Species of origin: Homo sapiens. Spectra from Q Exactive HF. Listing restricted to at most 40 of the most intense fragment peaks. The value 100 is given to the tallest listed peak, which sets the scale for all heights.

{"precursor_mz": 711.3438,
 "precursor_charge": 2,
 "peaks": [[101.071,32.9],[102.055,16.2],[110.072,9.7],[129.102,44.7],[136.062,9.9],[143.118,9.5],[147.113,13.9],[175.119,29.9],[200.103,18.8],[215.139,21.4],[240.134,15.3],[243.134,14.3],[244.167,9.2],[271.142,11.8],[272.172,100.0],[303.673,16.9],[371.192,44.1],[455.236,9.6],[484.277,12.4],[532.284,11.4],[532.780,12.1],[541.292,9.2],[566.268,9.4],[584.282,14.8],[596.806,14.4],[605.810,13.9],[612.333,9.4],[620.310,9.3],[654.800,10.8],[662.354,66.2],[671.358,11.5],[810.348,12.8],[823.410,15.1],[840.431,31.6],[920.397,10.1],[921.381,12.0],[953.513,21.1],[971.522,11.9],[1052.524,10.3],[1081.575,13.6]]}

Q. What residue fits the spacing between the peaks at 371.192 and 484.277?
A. With a residue mass of 113.084, leucine or isoleucine (L/I) matches the gap of 113.085.

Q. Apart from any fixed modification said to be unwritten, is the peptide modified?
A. Yes. Mods: phosphorylation on S9.

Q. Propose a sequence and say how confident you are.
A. IEQLQKENS(+79.97)PR - 99%

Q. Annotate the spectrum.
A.
immonium Q: 101.071
immonium E: 102.055
y1: 175.119
a2: 215.139
b2: 243.134
y2: 272.172
b3: 371.192
y4-98: 455.236
b4: 484.277
y9-98^2: 541.292
y5-98: 584.282
y10-98^2: 605.810
b5: 612.333
y10^2: 654.800
p-98^2: 662.354
y6: 810.348
y7-98: 840.431
y7-18: 920.397
y7-17: 921.381
y8-98: 953.513
y9-98: 1081.575

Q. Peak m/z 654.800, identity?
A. The ion observed at m/z 654.800 is y10^2. It represents the last 10 residues (EQLQKENSPR), charge 2+.